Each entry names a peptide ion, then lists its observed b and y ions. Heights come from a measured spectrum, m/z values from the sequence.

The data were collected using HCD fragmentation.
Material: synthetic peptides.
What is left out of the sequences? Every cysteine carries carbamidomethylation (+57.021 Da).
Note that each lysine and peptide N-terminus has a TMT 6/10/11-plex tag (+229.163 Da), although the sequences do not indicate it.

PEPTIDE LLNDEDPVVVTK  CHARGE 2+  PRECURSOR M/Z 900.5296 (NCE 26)
[343.25,18] (b1)
[376.28,15] (y1)
[456.34,13] (b2)
[477.32,23] (y2)
[570.38,7] (b3)
[576.39,20] (y3)
[675.46,8] (y4)
[685.41,32] (b4)
[814.45,10] (b5)
[871.58,97] (y6)
[929.48,100] (b6)
[986.61,9] (y7)
[1115.65,22] (y8)
[1125.60,7] (b8)
[1224.67,14] (b9)
[1230.68,4] (y9)
[1323.74,13] (b10)
[1344.72,9] (y10)
[1424.78,4] (b11)
[1457.80,11] (y11)

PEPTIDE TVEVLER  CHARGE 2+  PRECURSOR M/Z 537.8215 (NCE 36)
[175.12,100] (y1)
[304.16,6] (y2)
[331.22,16] (b1)
[417.25,5] (y3)
[430.29,16] (b2)
[516.31,36] (y4)
[559.33,82] (b3)
[645.36,10] (y5)
[658.40,87] (b4)
[744.43,20] (y6)
[771.48,45] (b5)
[900.52,36] (b6)

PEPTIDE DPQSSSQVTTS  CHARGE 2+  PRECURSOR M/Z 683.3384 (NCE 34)
[106.05,2] (y1)
[207.10,32] (y2)
[308.15,10] (y3)
[345.20,40] (b1)
[570.31,46] (b3)
[622.30,5] (y6)
[657.34,33] (b4)
[744.37,37] (b5)
[831.40,33] (b6)
[959.46,100] (b7)
[1058.53,46] (b8)
[1159.58,11] (b9)

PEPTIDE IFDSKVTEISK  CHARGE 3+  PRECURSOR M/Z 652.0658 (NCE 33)
[343.25,20] (b1)
[376.28,20] (y1)
[574.86,20] (b6^2)
[605.35,60] (b3)
[675.42,100] (y8^2)
[689.90,40] (b8^2)
[806.48,60] (y5)

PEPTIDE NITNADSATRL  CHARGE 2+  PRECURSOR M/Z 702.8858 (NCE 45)
[132.10,1] (y1)
[288.20,7] (y2)
[344.21,100] (b1)
[389.25,4] (y3)
[457.30,36] (b2)
[460.29,5] (y4)
[547.32,55] (y5)
[558.34,23] (b3)
[662.35,3] (y6)
[672.39,27] (b4)
[733.38,2] (y7)
[743.42,8] (b5)
[847.43,1] (y8)
[858.45,23] (b6)
[945.48,6] (b7)
[948.47,8] (y9)
[1016.52,2] (b8)
[1061.56,2] (y10)

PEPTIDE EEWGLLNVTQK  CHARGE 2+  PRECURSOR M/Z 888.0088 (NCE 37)
[359.21,62] (b1)
[376.28,78] (y1)
[488.26,100] (b2)
[504.33,43] (y2)
[605.38,68] (y3)
[674.33,31] (b3)
[704.45,23] (y4)
[731.36,68] (b4)
[818.49,40] (y5)
[844.44,64] (b5)
[931.58,26] (y6)
[957.52,36] (b6)
[1044.66,8] (y7)
[1071.57,37] (b7)
[1101.68,21] (y8)
[1170.64,17] (b8)
[1271.68,6] (b9)
[1287.76,12] (y9)
[1399.74,5] (b10)
[1416.80,7] (y10)

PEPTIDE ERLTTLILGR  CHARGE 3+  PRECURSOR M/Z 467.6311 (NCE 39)
[173.12,1] (y3^2)
[175.12,73] (y1)
[229.66,3] (y4^2)
[232.14,31] (y2)
[258.16,63] (b2^2)
[286.20,1] (y5^2)
[314.70,4] (b3^2)
[345.22,89] (y3)
[359.21,15] (b1)
[365.23,6] (b4^2)
[415.75,28] (b5^2)
[472.29,100] (b6^2)
[521.84,15] (y9^2)
[528.83,68] (b7^2)
[571.39,50] (y5)
[585.38,17] (b8^2)
[613.89,18] (b9^2)
[672.44,27] (y6)
[773.49,14] (y7)
[830.49,3] (b5)
[886.57,9] (y8)
[943.58,11] (b6)
[1056.66,5] (b7)

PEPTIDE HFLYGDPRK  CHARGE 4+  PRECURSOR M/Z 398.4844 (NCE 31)
[184.12,1] (b1^2)
[257.65,5] (b2^2)
[266.69,1] (y2^2)
[314.19,4] (b3^2)
[315.22,100] (y3^2)
[367.23,19] (b1)
[376.28,9] (y1)
[395.73,1] (b4^2)
[424.24,1] (b5^2)
[481.75,4] (b6^2)
[482.77,2] (y6^2)
[514.30,25] (b2)
[539.32,1] (y7^2)
[627.38,17] (b3)

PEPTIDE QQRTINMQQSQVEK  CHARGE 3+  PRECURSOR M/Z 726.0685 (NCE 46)
[321.70,19] (b3^2)
[358.23,82] (b1)
[372.22,13] (b4^2)
[376.28,100] (y1)
[428.76,8] (b5^2)
[485.79,56] (b6^2)
[486.29,59] (b2)
[505.32,87] (y2)
[551.31,12] (b7^2)
[604.39,47] (y3)
[615.33,32] (b8^2)
[642.39,11] (b3)
[679.36,13] (b9^2)
[722.88,10] (b10^2)
[732.45,16] (y4)
[743.44,6] (b4)
[786.91,5] (b11^2)
[819.48,27] (y5)
[856.52,7] (b5)
[947.54,9] (y6)
[970.56,22] (b6)
[1101.60,16] (b7)
[1229.66,13] (b8)

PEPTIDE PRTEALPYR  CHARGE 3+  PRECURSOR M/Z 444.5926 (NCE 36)
[175.12,97] (y1)
[218.12,17] (y3^2)
[242.17,17] (b2^2)
[274.66,3] (y4^2)
[292.69,3] (b3^2)
[338.18,11] (y2)
[357.21,39] (b4^2)
[392.73,51] (b5^2)
[435.24,76] (y3)
[449.27,100] (b6^2)
[497.80,19] (b7^2)
[548.32,22] (y4)
[584.37,1] (b3)
[619.36,38] (y5)
[713.41,9] (b4)
[748.40,14] (y6)
[784.45,20] (b5)
[849.45,17] (y7)
[897.54,22] (b6)

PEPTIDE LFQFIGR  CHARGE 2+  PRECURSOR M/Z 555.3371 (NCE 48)
[175.12,100] (y1)
[232.14,31] (y2)
[343.25,100] (b1)
[345.22,16] (y3)
[490.32,88] (b2)
[492.29,15] (y4)
[618.38,95] (b3)
[620.35,8] (y5)
[765.45,14] (b4)
[767.42,16] (y6)